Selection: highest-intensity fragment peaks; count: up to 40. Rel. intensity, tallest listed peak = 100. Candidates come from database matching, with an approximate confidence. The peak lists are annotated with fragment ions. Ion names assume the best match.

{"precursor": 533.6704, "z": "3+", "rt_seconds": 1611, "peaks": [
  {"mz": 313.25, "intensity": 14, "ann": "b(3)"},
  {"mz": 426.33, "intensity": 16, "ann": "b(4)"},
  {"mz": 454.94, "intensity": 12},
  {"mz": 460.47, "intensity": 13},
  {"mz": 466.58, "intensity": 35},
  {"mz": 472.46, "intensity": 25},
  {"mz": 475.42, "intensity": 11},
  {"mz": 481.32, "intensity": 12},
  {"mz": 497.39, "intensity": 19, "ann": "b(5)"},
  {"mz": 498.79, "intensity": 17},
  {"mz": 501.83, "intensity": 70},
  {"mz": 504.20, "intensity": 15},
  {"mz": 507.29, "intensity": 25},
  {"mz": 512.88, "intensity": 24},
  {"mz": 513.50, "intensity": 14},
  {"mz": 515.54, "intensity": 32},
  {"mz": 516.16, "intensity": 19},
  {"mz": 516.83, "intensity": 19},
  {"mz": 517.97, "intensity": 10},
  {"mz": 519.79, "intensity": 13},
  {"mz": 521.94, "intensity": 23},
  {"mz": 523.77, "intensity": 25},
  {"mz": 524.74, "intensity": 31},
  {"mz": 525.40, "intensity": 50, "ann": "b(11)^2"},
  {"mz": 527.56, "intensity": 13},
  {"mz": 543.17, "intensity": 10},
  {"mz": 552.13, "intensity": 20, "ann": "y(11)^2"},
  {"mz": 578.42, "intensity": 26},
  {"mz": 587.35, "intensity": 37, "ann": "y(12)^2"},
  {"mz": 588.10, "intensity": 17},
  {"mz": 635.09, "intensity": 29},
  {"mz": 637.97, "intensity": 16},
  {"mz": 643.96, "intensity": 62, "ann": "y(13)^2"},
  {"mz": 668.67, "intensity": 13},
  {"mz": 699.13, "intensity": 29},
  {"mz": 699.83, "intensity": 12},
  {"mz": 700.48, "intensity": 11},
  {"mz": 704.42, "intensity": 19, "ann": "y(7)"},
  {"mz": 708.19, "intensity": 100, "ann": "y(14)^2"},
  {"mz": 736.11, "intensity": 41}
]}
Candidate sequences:
* ALQIAAAKKPGFKAGK 90%
Calculated mass: 1597.9668 Da; Precursor error: +14.1 ppm; Intensity explained: 34%; Bonds covered: 6 of 15

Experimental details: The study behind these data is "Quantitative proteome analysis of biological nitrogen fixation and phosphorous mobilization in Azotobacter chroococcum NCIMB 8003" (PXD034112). Experimental condition: organism: Azotobacter chroococcum; strain: NCIMB 8003; material: cells. Digested with trypsin. Instrument and fragmentation method: Orbitrap Fusion, CID. MS2 resolution: low (0.5 m/z tolerance).